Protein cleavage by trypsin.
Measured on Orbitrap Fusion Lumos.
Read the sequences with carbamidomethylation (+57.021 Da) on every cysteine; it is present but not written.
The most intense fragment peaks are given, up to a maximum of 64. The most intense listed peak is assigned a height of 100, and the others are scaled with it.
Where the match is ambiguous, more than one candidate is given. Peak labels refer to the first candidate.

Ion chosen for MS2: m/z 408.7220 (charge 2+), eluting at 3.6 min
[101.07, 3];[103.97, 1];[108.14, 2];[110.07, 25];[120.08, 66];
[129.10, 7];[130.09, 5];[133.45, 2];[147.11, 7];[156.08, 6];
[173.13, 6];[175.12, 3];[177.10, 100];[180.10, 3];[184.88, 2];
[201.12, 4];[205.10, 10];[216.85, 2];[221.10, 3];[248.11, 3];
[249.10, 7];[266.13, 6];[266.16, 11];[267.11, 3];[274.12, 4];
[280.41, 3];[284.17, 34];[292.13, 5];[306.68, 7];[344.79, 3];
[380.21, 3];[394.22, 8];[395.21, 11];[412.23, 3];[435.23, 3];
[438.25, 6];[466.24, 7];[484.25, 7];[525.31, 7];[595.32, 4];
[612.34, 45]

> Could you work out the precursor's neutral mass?
By the relation M = (m/z − 1.00728) × 2, M is 815.429 Da.

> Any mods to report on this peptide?
No.

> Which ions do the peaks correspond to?
147.11 -> y(1); 284.17 -> y(2); 412.23 -> y(3); 525.31 -> y(4); 612.34 -> y(5); 306.68 -> y(5)++; 380.21 -> y(6)++; 205.10 -> b(2); 292.13 -> b(3); 129.10 -> y(1)-H2O; 130.09 -> y(1)-NH3; 266.16 -> y(2)-H2O; 394.22 -> y(3)-H2O; 395.21 -> y(3)-NH3; 595.32 -> y(5)-NH3; 274.12 -> b(3)-H2O; 177.10 -> a(2); 173.13 -> SL-CO internal; 201.12 -> SL internal; 466.24 -> SLQH internal; 101.07 -> immonium Q; 110.07 -> immonium H; 120.08 -> immonium F

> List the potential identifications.
GFSLQHK
Posterior probability: 99%

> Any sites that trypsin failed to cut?
No missed sites.

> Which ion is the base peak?
The identity of the m/z 177.10 peak is a(2): the first 2 residues (GF), charge 1+, minus CO.

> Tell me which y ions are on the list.
y1, y2, y3, y4, y5 and y6.

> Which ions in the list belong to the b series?
b2 and b3.